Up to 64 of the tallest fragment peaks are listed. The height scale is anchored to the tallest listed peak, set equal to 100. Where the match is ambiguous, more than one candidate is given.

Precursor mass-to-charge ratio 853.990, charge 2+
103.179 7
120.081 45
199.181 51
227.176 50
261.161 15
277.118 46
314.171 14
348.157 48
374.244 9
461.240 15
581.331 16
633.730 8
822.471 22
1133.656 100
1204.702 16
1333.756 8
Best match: LLFEAPTIAGISAYLK
Estimated confidence: 0.90
Modified residues: none
Formula: C82H131N17O22
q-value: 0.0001
Organism: Bacillus subtilis
Measured neutral mass: 1705.965 Da
Stretches of unproven order: P6-I8, A9-I11, S12-K16
Fragment assignments:
  120.081 F immonium
  199.181 a2
  227.176 b2
  261.161 internal LF
  277.118 internal FE
  348.157 internal FEA
  374.244 b3
  461.240 internal LFEA
  581.331 y5
  822.471 y8
  1133.656 y11
  1204.702 y12
  1333.756 y13

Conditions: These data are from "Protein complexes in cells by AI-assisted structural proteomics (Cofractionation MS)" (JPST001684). This one is from Bacillus subtilis subsp. subtilis str. 168. Sample details: strain: 168. Proteolytic enzyme: trypsin. Analysis was carried out on Q Exactive.